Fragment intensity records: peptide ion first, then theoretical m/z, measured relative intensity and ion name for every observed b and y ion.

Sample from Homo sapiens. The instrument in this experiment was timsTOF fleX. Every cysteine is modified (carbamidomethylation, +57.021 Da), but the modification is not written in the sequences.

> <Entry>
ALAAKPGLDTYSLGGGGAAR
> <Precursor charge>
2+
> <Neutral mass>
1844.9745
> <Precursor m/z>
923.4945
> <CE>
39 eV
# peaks
1) 327.203|100 "b4"
2) 455.298|98 "b5"
3) 745.395|68 "y9"
4) 837.483|53 "b9"
5) 1124.533|63 "y12"
6) 1237.617|56 "y13"
7) 1301.710|91 "b13"
8) 1391.691|38 "y15"

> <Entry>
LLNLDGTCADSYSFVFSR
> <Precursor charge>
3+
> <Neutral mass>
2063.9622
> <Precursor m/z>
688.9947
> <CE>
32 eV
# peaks
1) 328.182|57 "y5^2"
2) 341.218|73 "b3"
3) 409.219|44 "y3"
4) 454.302|39 "b4"
5) 496.745|39 "y8^2"
6) 508.288|97 "y4"
7) 569.329|23 "b5"
8) 626.351|61 "b6"
9) 655.356|64 "y5"
10) 669.793|35 "y11^2"
11) 727.398|33 "b7"
12) 742.388|71 "y6"
13) 748.827|54 "y13^2"
14) 887.429|26 "b8"
15) 905.452|100 "y7"
16) 958.466|25 "b9"
17) 992.484|37 "y8"
18) 1073.493|40 "b10"
19) 1107.510|31 "y9"
20) 1160.525|32 "b11"
21) 1178.548|52 "y10"
22) 1338.578|37 "y11"

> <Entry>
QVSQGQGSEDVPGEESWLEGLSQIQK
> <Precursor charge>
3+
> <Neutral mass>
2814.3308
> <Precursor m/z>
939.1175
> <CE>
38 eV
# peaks
1) 388.255|72 "y3"
2) 500.246|95 "b5"
3) 508.293|100 "y9^2"
4) 516.314|46 "y4"
5) 603.346|94 "y5"
6) 716.430|42 "y6"
7) 772.358|46 "b8"
8) 773.452|50 "y7"
9) 773.891|20 "y13^2"
10) 850.928|86 "y15^2"
11) 902.494|55 "y8"
12) 1015.578|46 "y9"
13) 1016.428|79 "b10"
14) 1094.524|24 "y20^2"
15) 1115.496|52 "b11"
16) 1201.658|35 "y10"
17) 1288.690|50 "y11"
18) 1398.613|23 "b14"

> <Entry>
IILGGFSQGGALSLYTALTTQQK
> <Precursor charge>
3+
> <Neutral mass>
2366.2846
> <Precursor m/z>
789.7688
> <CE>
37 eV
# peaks
1) 340.259|48 "b3"
2) 397.281|71 "b4"
3) 403.230|45 "y3"
4) 454.302|56 "b5"
5) 504.278|78 "y4"
6) 527.282|80 "y9^2"
7) 601.371|84 "b6"
8) 605.325|83 "y5"
9) 688.403|45 "b7"
10) 718.409|48 "y6"
11) 719.401|57 "y13^2"
12) 776.422|42 "y15^2"
13) 789.446|70 "y7"
14) 816.461|34 "b8"
15) 873.483|34 "b9"
16) 883.968|28 "y17^2"
17) 890.494|38 "y8"
18) 930.504|30 "b10"
19) 1001.541|39 "b11"
20) 1014.523|49 "y20^2"
21) 1053.557|100 "y9"
22) 1071.066|43 "y21^2"
23) 1114.625|25 "b12"
24) 1166.642|59 "y10"
25) 1201.658|45 "b13"
26) 1253.674|24 "y11"
27) 1314.742|8 "b14"

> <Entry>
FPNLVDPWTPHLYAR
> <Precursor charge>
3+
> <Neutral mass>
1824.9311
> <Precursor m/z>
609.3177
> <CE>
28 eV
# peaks
1) 378.711|90 "y6^2"
2) 429.235|66 "y7^2"
3) 472.255|55 "b4"
4) 522.303|54 "y4"
5) 570.801|100 "y9^2"
6) 571.324|37 "b5"
7) 628.315|66 "y10^2"
8) 652.825|58 "b11^2"
9) 659.362|48 "y5"
10) 677.849|99 "y11^2"
11) 686.351|55 "b6"
12) 734.391|47 "y12^2"
13) 756.415|76 "y6"
14) 783.404|56 "b7"
15) 791.412|53 "y13^2"
16) 826.417|23 "b14^2"
17) 839.939|22 "y14^2"
18) 857.463|52 "y7"
19) 969.483|50 "b8"
20) 1043.542|27 "y8"
21) 1070.531|60 "b9"
22) 1140.595|16 "y9"

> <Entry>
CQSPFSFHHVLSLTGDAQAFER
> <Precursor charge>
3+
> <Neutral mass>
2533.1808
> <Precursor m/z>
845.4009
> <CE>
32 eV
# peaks
1) 289.096|92 "b2"
2) 376.129|35 "b3"
3) 522.267|60 "y4"
4) 564.738|100 "b9^2"
5) 650.326|31 "y5"
6) 670.814|76 "b11^2"
7) 707.282|38 "b6"
8) 721.363|60 "y6"
9) 770.872|74 "b13^2"
10) 821.396|51 "b14^2"
11) 836.390|41 "y7"
12) 893.411|44 "y8"
13) 907.420|44 "b16^2"
14) 957.977|38 "y17^2"
15) 991.409|8 "b8"
16) 994.459|41 "y9"
17) 1080.037|47 "y19^2"
18) 1107.543|18 "y10"
19) 1116.021|87 "b20^2"
20) 1123.553|41 "y20^2"
21) 1194.575|28 "y11"
22) 1227.536|17 "b10"

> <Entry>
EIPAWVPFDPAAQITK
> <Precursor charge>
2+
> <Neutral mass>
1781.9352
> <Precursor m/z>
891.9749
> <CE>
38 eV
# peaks
1) 243.134|15 "b2"
2) 248.160|6 "y2"
3) 361.245|13 "y3"
4) 411.224|24 "b4"
5) 489.303|17 "y4"
6) 560.340|19 "y5"
7) 597.303|26 "b5"
8) 696.372|100 "b6"
9) 728.430|17 "y7"
10) 793.424|13 "b7"
11) 843.457|5 "y8"
12) 990.525|12 "y9"
13) 1055.520|7 "b9"
14) 1087.578|68 "y10"
15) 1186.647|18 "y11"
16) 1372.726|5 "y12"

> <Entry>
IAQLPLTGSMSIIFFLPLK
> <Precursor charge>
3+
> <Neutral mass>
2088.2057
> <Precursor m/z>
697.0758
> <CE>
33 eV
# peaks
1) 313.187|73 "b3"
2) 357.250|73 "y3"
3) 426.271|50 "b4"
4) 470.334|62 "y4"
5) 523.324|42 "b5"
6) 617.402|99 "y5"
7) 636.408|81 "b6"
8) 737.456|36 "b7"
9) 764.471|64 "y6"
10) 783.952|72 "y14^2"
11) 794.477|48 "b8"
12) 832.478|29 "y15^2"
13) 877.555|100 "y7"
14) 881.509|66 "b9"
15) 990.639|73 "y8"
16) 1012.550|34 "b10"
17) 1077.671|60 "y9"
18) 1099.582|56 "b11"
19) 1208.711|58 "y10"
20) 1212.666|50 "b12"
21) 1295.743|32 "y11"
22) 1325.750|72 "b13"
23) 1663.949|14 "y15"

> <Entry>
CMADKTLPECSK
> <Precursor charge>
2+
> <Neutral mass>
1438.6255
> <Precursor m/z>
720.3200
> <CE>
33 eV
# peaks
1) 363.116|100 "b3"
2) 394.175|76 "y3"
3) 523.218|50 "y4"
4) 606.237|73 "b5"
5) 620.271|48 "y5"
6) 707.285|58 "b6"
7) 733.355|51 "y6"
8) 820.369|58 "b7"
9) 834.403|65 "y7"
10) 1046.464|40 "b9"
11) 1077.525|41 "y9"
12) 1148.562|51 "y10"
13) 1279.602|50 "y11"